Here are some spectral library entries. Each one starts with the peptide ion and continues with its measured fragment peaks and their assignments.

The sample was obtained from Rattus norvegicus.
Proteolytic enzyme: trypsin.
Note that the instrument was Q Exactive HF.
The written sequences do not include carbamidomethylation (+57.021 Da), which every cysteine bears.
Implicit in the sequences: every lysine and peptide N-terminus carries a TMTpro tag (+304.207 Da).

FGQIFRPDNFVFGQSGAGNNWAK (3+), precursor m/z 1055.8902
120.081   4 "immonium F", 138.055   9, 204.087   7, 230.170   10, 233.180   5, 305.215   8 "intact tag"
451.320   28 "y1", 452.283   7 "b1", 522.357   23 "y2", 546.358   4, 637.364   6 "b3", 708.437   12 "y3"
750.454   5 "b4", 778.464   19, 822.480   8 "y4", 897.519   3 "b5", 926.535   5, 936.524   4 "y5"
993.545   10 "y6", 1036.595   6 "b6-NH3", 1053.617   8 "b6", 1064.583   4 "y7", 1105.562   9, 1110.579   7
1121.603   7 "y8", 1208.634   8 "y9", 1265.697   34 "b8", 1317.664   5, 1379.741   5 "b9", 1393.715   5 "y11"
1468.248   4, 1468.749   8, 1526.809   11 "b10", 1540.783   4 "y12", 1565.807   7, 1597.883   10 "a11"
1625.877   18 "b11", 1679.815   8, 1772.945   13 "b12", 1829.966   6 "b13", 1930.032   5 "a14", 1958.028   15 "b14"
2045.057   7 "b15", 2103.082   8, 2173.115   8 "b17", 2230.135   4 "b18", 2344.182   9 "b19", 2382.215   4
2441.201   5 "b20-NH3", 2459.227   17, 2617.312   7, 2644.305   7 "b21", 2698.339   4, 2715.361   10 "b22"
2861.448   6, 2918.466   4, 2970.475   4, 2975.489   6, 2988.495   22, 2993.512   19
3005.517   48, 3009.531   67, 3148.628   26, 3166.663   100
Estimated confidence: 99%